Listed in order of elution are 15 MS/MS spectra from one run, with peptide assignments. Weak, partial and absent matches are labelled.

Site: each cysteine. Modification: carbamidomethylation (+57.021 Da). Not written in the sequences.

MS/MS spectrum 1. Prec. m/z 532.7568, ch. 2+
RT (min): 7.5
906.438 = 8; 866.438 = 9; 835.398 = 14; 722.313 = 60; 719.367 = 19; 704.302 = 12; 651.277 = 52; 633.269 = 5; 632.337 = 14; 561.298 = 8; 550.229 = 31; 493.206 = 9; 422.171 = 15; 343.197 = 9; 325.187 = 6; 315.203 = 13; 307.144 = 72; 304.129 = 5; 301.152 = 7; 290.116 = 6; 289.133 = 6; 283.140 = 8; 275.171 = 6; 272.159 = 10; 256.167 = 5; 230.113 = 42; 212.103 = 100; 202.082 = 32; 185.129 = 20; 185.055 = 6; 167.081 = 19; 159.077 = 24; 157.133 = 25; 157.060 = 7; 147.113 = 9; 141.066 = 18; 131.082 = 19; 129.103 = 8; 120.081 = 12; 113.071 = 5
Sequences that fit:
- ASALATGADCK - 99%
Intensity explained: 80%
Cleavage: one end was not made by the enzyme
Explained peaks: 129.103: y1-H2O | 131.082: a2 | 141.066: b2-H2O | 147.113: y1 | 157.133: int. AL-CO | 159.077: b2 | 185.129: int. AL | 212.103: b3-H2O | 230.113: b3 | 256.167: int. ALA | 272.159: int. SAL | 289.133: y2-H2O | 290.116: y2-NH3 | 301.152: int. ATGA | 307.144: y2 | 315.203: a4 | 325.187: b4-H2O | 343.197: b4 | 422.171: y3 | 493.206: y4 | 550.229: y5 | 633.269: y6-H2O | 651.277: y6 | 704.302: y7-H2O | 722.313: y7 | 835.398: y8 | 906.438: y9

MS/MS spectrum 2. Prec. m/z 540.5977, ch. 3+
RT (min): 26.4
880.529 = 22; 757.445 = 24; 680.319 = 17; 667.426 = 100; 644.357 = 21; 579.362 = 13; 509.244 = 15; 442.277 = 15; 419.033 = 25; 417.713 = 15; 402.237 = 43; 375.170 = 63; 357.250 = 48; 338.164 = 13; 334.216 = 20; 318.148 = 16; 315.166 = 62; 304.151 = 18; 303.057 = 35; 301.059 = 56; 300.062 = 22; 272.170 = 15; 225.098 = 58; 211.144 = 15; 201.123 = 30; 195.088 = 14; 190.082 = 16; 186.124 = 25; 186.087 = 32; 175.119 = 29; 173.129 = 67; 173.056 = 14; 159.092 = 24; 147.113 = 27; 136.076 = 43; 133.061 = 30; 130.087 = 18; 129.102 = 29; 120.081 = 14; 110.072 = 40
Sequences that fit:
- GHTGGVTTVEYDPTGK as its M+1 isotope - 90%
Intensity explained: 23%
Explained peaks: 110.072: immonium H | 129.102: y1-H2O | 130.087: y1-NH3 | 136.076: immonium Y | 147.113: y1 | 186.124: y2-H2O | 195.088: b2 | 402.237: y4 | 509.244: b6 | 680.319: y6

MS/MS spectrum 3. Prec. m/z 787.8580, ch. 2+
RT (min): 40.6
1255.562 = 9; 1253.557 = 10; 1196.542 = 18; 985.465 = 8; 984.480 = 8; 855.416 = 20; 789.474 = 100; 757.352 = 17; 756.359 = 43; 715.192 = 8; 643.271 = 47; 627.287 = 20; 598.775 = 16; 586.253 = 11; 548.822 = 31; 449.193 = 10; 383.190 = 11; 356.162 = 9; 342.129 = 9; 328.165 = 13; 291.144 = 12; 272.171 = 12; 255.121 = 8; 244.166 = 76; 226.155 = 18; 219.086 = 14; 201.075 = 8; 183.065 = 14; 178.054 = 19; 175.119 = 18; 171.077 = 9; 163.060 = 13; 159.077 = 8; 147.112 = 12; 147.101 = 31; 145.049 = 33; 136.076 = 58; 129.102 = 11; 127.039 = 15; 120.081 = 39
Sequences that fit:
- TGYGPDEVLGHNCR - 99%
Intensity explained: 35%
Cleavage: one end was not made by the enzyme
Explained peaks: 136.076: immonium Y | 159.077: b2 | 175.119: y1 | 342.129: int. PDE | 449.193: y3 | 586.253: y4 | 598.775: y10 2+ | 627.287: y11 2+ | 643.271: y5 | 756.359: y6 | 855.416: y7 | 984.480: y8 | 1196.542: y10 | 1253.557: y11

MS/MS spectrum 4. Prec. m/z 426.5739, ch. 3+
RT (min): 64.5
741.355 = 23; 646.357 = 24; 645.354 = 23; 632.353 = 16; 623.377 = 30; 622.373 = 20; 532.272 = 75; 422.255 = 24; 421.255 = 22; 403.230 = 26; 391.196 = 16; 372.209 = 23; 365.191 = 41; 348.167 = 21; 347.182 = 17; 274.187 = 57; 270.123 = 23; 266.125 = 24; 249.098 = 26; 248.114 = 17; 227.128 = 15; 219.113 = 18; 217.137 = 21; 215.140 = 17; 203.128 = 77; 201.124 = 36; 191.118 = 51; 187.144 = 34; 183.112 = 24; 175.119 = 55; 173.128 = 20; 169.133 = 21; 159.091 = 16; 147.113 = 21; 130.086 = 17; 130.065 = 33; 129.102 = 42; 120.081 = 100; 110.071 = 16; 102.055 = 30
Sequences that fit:
- QHVPGLLEEVR as its M+1 isotope - 99%
Intensity explained: 39%
Explained peaks: 102.055: immonium E | 110.071: immonium H | 175.119: y1 | 248.114: b2-H2O | 249.098: b2-NH3 | 266.125: b2 | 274.187: y2 | 347.182: b3-H2O | 348.167: b3-NH3 | 365.191: b3 | 403.230: y3 | 532.272: y4 | 632.353: b6 | 645.354: y5 | 646.357: y5 iso1

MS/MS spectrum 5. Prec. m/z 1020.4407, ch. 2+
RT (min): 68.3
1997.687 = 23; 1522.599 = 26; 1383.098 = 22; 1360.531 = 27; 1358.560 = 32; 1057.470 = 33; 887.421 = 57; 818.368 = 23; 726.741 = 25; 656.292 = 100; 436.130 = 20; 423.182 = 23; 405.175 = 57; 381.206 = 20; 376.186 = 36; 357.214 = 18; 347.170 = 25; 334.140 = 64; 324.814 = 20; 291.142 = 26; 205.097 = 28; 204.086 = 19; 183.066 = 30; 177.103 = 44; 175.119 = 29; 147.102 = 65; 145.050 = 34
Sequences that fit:
- GFEALYEGDYTHPHSCR as its M+1 isotope - 90%
Intensity explained: 42%
Explained peaks: 175.119: y1 | 177.103: a2 | 205.097: b2 | 334.140: b3 | 405.175: b4 | 656.292: y5 | 1057.470: y8 | 1358.560: y11

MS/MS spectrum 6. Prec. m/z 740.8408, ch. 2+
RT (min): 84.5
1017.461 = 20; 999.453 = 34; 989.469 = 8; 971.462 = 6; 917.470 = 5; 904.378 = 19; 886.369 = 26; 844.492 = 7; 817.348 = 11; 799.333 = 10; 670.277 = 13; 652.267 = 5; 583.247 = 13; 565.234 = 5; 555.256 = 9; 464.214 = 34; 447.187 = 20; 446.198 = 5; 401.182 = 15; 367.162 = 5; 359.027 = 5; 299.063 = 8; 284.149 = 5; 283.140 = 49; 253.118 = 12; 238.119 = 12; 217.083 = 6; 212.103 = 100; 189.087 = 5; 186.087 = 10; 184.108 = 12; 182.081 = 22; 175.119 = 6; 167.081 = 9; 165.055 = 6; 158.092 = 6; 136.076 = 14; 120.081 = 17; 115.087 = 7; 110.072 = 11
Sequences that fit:
- SEQTHSFSLPNAY - 99%
Intensity explained: 84%
Cleavage: one end was not made by the enzyme
Explained peaks: 110.072: immonium H | 120.081: immonium F | 136.076: immonium Y | 158.092: int. NA-CO | 182.081: y1 | 184.108: int. PN-CO | 186.087: int. NA | 189.087: a2 | 212.103: int. PN | 217.083: b2 | 253.118: y2 | 283.140: int. PNA | 367.162: y3 | 447.187: y4-NH3 | 464.214: y4 | 555.256: a5 | 565.234: b5-H2O | 583.247: b5 | 652.267: b6-H2O | 670.277: b6 | 799.333: b7-H2O | 817.348: b7 | 886.369: b8-H2O | 904.378: b8 | 989.469: a9 | 999.453: b9-H2O | 1017.461: b9

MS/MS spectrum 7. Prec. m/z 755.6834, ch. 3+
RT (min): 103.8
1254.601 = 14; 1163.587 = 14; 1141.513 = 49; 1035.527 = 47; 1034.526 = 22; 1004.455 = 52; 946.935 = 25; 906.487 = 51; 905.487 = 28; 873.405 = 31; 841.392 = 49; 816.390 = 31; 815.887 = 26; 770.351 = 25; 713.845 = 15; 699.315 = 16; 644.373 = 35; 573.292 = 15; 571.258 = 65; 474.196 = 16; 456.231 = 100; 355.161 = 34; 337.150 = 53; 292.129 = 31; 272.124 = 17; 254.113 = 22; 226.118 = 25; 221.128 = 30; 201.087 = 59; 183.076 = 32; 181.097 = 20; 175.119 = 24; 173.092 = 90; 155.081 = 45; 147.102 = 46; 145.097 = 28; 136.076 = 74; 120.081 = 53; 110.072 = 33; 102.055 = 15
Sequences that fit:
- EAATFDGFTALHYAAQN[Deamidated]GHSR - 95%
Intensity explained: 65%
Explained peaks: 102.055: a1 | 110.072: immonium H | 120.081: immonium F | 136.076: immonium Y | 173.092: a2 | 175.119: y1 | 183.076: b2-H2O | 201.087: b2 | 254.113: b3-H2O | 272.124: b3 | 355.161: b4-H2O | 456.231: y4 | 571.258: y5 | 699.315: y6 | 713.845: y13 2+ | 770.351: y7 | 815.887: y15 2+ | 816.390: y15 2+ iso1 | 841.392: y8 | 873.405: y16 2+ | 946.935: y17 2+ | 1004.455: y9 | 1141.513: y10 | 1254.601: y11

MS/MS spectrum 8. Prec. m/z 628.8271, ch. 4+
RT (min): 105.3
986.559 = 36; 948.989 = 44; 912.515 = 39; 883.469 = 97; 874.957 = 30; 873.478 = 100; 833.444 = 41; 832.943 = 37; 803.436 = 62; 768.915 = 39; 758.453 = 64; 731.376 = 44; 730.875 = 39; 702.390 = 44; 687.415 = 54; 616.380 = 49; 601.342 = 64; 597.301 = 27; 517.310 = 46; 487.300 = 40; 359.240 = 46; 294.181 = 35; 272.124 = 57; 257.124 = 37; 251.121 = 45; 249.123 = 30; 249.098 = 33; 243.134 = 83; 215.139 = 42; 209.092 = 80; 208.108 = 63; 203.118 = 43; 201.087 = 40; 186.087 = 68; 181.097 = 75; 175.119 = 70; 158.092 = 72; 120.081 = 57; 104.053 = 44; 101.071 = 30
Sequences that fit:
- QPLEFMTQIRPHTETTNQALR as its M+1 isotope - 99%
Intensity explained: 58%
Explained peaks: 101.071: a1 | 104.053: immonium M | 120.081: immonium F | 158.092: y1-NH3 | 175.119: y1 | 208.108: b2-H2O | 209.092: b2-NH3 | 215.139: int. LE-CO | 243.134: int. LE | 359.240: y3 | 487.300: y4 | 597.301: b5-H2O | 601.342: y5 | 702.390: y6 | 730.875: b12-H2O 2+ | 731.376: b12-H2O 2+ iso1 | 768.915: y13 2+ | 803.436: y7 | 832.943: y14 2+ | 833.444: y14 2+ iso1 | 874.957: y15-NH3 2+ | 883.469: y15 2+ | 948.989: y16 2+

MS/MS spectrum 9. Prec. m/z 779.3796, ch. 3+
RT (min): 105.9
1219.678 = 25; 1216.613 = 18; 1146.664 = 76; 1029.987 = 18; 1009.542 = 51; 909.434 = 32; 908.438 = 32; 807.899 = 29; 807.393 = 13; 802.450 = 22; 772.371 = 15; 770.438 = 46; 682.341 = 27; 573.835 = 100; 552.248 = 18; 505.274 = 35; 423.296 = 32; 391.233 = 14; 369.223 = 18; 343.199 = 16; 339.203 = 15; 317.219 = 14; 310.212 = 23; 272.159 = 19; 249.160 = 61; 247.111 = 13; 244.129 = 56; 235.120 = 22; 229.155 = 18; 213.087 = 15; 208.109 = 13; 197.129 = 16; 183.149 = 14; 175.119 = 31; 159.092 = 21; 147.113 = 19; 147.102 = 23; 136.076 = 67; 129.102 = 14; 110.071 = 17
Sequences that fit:
- IYDSLEPHTEQLPEPWHSR as its M+2 isotope - 60%
Explained peaks: 110.071: immonium H | 136.076: immonium Y | 159.092: immonium W | 175.119: y1 | 249.160: a2 | 339.203: int. QLP | 682.341: y5 | 807.393: y13 2+ | 807.899: y13 2+ iso1 | 908.438: y7 | 909.434: y7 iso1

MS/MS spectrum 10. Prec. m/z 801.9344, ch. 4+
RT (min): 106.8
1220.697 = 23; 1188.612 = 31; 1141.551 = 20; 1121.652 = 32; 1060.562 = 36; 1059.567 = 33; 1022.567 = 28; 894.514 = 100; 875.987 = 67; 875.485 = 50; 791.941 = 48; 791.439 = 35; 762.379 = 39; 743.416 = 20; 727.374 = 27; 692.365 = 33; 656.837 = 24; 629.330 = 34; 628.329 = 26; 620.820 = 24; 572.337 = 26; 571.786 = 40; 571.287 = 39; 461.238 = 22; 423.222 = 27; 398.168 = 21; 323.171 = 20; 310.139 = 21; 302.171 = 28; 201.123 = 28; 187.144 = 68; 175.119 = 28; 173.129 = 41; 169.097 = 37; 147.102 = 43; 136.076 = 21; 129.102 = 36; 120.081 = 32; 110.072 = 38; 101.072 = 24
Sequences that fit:
- TTHPPDLPPQGVAAAPAPTYVVQPGARPPTAK as its M+2 isotope - 90%
Intensity explained: 63%
Explained peaks: 101.072: immonium Q | 110.072: immonium H | 129.102: y1-H2O | 136.076: immonium Y | 201.123: y2-NH3 | 302.171: y3-NH3 | 310.139: int. PPD | 323.171: int. PPQ | 423.222: int. PPDL | 461.238: int. PTYV | 571.287: b11 2+ | 571.786: b11 2+ iso1 | 620.820: b12 2+ | 629.330: int. PAPTYV | 727.374: b15 2+ | 762.379: b7 | 791.439: y15 2+ | 791.941: y15 2+ iso1 | 875.485: y17 2+ | 875.987: y17 2+ iso1 | 894.514: y9 | 1022.567: y10 | 1121.652: y11 | 1141.551: b11 | 1220.697: y12

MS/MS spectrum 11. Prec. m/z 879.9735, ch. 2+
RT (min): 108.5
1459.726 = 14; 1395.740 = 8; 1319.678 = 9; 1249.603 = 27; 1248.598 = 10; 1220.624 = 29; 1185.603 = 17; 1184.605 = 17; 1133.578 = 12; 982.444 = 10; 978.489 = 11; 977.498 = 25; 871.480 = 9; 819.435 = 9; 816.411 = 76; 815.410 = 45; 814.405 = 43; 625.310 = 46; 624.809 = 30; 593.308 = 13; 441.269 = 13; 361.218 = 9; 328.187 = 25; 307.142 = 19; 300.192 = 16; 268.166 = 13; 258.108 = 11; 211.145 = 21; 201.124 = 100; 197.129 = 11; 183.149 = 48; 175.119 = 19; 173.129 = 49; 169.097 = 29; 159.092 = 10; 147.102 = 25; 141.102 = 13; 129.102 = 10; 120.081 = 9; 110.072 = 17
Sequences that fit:
- TVVPLPAVNQAM[Oxidation]TICK as its M+1 isotope - 30%
- TVVPLPAVN[Deamidated]QAM[Oxidation]TICK - 10%
Either deamidation, or the instrument picked a heavier isotope.
Explained peaks (top candidate): 129.102: y1-H2O | 173.129: a2 | 201.124: b2 | 268.166: int. PAV | 300.192: b3 | 307.142: y2 | 624.809: y11 2+ | 625.310: y11 2+ iso1 | 1184.605: y11-CH4SO | 1185.603: y11-CH4SO iso1 | 1220.624: b12-NH3 | 1248.598: y11 | 1249.603: y11 iso1

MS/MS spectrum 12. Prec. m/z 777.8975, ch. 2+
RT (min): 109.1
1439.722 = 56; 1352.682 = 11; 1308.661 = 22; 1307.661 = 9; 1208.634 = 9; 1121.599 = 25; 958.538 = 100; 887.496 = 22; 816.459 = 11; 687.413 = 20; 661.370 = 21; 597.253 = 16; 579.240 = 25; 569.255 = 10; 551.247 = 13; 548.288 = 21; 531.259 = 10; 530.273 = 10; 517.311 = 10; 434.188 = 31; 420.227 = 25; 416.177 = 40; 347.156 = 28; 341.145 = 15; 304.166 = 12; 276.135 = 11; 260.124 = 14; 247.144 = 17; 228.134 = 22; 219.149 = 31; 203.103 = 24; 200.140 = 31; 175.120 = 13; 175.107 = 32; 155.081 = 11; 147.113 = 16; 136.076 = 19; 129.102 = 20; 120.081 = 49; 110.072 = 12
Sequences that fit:
- VFGEYAAEGITQLR as its M+1 isotope - 90%
Intensity explained: 40%
Explained peaks: 120.081: immonium F | 136.076: immonium Y | 175.120: y1 | 219.149: a2 | 247.144: b2 | 304.166: b3 | 517.311: y4 | 687.413: y6 | 816.459: y7 | 887.496: y8 | 958.538: y9 | 1121.599: y10 | 1307.661: y12 | 1308.661: y12 iso1

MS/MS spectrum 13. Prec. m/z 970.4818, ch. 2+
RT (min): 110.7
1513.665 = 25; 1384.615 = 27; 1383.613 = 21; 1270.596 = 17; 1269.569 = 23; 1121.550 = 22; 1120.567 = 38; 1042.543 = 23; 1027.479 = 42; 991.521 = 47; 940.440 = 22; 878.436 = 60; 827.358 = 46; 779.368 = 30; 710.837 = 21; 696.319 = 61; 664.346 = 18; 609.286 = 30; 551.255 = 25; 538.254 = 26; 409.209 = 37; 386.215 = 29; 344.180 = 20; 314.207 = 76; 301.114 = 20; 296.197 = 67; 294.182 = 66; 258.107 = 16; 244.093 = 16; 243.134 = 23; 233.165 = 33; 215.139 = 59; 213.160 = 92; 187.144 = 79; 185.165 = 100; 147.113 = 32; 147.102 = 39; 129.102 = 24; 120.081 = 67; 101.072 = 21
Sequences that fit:
- LVTLENNQSLMSAEDFK as its M+1 isotope - 98%
Intensity explained: 70%
Explained peaks: 101.072: immonium Q | 120.081: immonium F | 129.102: y1-H2O | 147.113: y1 | 185.165: a2 | 187.144: int. TL-CO | 213.160: b2 | 215.139: int. TL | 243.134: int. LE | 244.093: int. EN | 294.182: y2 | 296.197: b3-H2O | 314.207: b3 | 344.180: int. TLE | 409.209: y3 | 538.254: y4 | 609.286: y5 | 696.319: y6 | 827.358: y7 | 940.440: y8 | 1027.479: y9 | 1269.569: y11 | 1383.613: y12 | 1384.615: y12 iso1

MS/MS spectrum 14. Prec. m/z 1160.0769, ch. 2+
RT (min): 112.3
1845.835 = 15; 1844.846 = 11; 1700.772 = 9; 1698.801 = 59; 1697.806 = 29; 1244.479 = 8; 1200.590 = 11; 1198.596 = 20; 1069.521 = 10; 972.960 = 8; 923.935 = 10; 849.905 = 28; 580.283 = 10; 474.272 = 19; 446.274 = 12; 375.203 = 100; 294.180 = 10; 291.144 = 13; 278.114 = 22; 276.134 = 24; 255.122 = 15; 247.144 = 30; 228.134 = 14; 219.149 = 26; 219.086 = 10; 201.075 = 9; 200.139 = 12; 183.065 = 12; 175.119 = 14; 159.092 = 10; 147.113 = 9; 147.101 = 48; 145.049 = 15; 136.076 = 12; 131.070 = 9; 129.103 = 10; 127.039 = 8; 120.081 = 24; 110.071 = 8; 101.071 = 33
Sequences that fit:
- VFQVFPESADMRPYGQATFK as its M+1 isotope - 90%
Intensity explained: 55%
Explained peaks: 101.071: immonium Q | 120.081: immonium F | 129.103: y1-H2O | 136.076: immonium Y | 147.113: y1 | 219.149: a2 | 247.144: b2 | 294.180: y2 | 375.203: b3 | 446.274: a4 | 474.272: b4 | 1198.596: y10 | 1697.806: y15 | 1698.801: y15 iso1 | 1844.846: y16 | 1845.835: y16 iso1

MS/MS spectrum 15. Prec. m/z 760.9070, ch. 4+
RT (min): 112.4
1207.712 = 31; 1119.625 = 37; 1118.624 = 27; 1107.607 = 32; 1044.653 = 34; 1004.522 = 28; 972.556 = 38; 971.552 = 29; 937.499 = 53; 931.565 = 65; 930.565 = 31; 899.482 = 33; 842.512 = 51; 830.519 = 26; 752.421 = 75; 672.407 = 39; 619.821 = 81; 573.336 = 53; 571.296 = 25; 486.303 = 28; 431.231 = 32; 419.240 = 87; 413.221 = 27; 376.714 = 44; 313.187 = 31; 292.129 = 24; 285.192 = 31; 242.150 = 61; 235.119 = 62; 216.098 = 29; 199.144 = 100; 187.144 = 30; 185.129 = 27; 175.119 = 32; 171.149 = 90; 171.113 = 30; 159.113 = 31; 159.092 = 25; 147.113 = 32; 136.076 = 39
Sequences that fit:
- VVMTLSQGAAGGGLPHAASGGIGLGGAPHVPFR as its M+1 isotope - 90%
Intensity explained: 39%
Explained peaks: 171.149: a2 | 175.119: y1 | 199.144: b2 | 216.098: int. ASG | 376.714: y6 2+ | 413.221: b4-H2O | 419.240: y3 | 431.231: b4 | 752.421: y6 | 899.482: y19 2+ | 937.499: y9 | 1004.522: y22-NH3 2+ | 1107.607: y11

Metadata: The sample originates from Chlamydomonas reinhardtii. Experimental condition: strain: 21gr (CC-1690, mt+); genotype: wild type; material: cilia. Proteolysis was carried out with trypsin. The instrument was Q Exactive HF, and the fragmentation method was HCD.